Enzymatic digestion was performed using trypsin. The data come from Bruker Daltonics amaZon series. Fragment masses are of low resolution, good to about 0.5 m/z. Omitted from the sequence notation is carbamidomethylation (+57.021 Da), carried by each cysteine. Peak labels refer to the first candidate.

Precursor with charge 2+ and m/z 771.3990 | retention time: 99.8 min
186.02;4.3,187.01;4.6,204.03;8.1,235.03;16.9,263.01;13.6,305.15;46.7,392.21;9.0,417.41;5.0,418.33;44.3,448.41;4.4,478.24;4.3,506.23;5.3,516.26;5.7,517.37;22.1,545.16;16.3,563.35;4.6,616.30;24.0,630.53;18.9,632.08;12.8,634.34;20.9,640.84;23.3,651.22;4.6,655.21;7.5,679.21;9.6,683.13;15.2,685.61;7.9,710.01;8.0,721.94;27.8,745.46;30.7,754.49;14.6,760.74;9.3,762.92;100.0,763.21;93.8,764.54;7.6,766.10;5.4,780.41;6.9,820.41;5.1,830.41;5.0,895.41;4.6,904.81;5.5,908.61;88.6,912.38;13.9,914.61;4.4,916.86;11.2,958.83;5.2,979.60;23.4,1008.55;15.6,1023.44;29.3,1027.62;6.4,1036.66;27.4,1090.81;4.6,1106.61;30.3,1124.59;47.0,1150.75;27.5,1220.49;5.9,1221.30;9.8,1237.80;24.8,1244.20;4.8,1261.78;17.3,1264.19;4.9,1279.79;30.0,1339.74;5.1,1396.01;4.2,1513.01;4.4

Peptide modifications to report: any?
Nope.

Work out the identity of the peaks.
908.61  y8
1124.59  b10
305.15  y3
418.33  y4
745.46  y7
1106.61  b10-H2O
1279.79  y12
721.94  y13^2
1150.75  y11
1036.66  y10
1237.80  b11
616.30  b6-H2O
979.60  y9
517.37  y5
634.34  b6
630.53  y6
1261.78  y12-H2O
545.16  b5-H2O
1008.55  b9-NH3
912.38  b8
392.21  b3
204.03  y2
780.41  b7-NH3
506.23  b4
563.35  b5
895.41  b8-NH3
478.24  a4

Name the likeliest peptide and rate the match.
VYENGAYDLVITGK
Certainty: confident

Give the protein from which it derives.
Electron transfer flavoprotein, subunit beta (BamO, A0A975GRI1), residues 103 to 116.

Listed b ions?
b3, b4, b5, b6, b8, b10 and b11.

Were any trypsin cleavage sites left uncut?
None were missed.

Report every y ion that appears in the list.
y2, y3, y4, y5, y6, y7, y8, y9, y10, y11, y12 and y13.